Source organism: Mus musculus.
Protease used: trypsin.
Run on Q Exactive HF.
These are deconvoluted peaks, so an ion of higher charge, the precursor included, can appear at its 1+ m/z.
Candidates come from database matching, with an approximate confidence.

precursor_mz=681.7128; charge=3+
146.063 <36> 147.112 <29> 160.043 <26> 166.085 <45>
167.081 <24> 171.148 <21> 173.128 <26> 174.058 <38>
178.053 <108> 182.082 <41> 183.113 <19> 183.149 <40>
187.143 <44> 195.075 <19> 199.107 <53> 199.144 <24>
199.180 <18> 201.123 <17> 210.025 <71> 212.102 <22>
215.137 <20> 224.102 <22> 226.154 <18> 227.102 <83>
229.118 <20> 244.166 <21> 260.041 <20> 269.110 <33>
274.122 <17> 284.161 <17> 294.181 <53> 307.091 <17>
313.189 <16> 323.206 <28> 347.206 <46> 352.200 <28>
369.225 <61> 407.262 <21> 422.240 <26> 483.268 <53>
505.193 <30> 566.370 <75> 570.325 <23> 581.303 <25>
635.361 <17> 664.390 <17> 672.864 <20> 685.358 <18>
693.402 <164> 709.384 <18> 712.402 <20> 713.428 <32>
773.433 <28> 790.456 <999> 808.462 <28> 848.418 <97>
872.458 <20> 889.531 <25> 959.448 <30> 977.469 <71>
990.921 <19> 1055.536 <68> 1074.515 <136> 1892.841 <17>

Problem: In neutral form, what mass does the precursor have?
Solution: 2042.117 Da; that is (m/z − 1.00728) times 3.

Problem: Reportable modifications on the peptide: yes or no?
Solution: Negative.

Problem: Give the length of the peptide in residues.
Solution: The peptide is 19 residues long.

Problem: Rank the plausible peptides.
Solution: VVNQGTLLDDVVPPINPPR
Conf.: firm

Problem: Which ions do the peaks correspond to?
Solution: a2 = 171.148, internal TL-CO = 187.143, b2 = 199.144, internal LD-CO = 201.123, internal NP = 212.102, internal TL = 215.137, internal LD = 229.118, internal VPP = 294.181, b3 = 313.189, y6++ = 347.206, y3-NH3 = 352.200, y3 = 369.225, internal PPIN = 422.240, y4 = 483.268, b6-H2O = 581.303, y6 = 693.402, b7 = 712.402, y14++ = 773.433, y7 = 790.456, b8-NH3 = 808.462, y8 = 889.531, b10 = 1055.536

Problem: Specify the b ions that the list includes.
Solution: b2, b3, b7 and b10.

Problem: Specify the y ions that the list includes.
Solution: y3, y4, y6, y7, y8 and y14.

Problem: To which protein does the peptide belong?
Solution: Calmegin (Clgn, P52194), residues 247 to 265.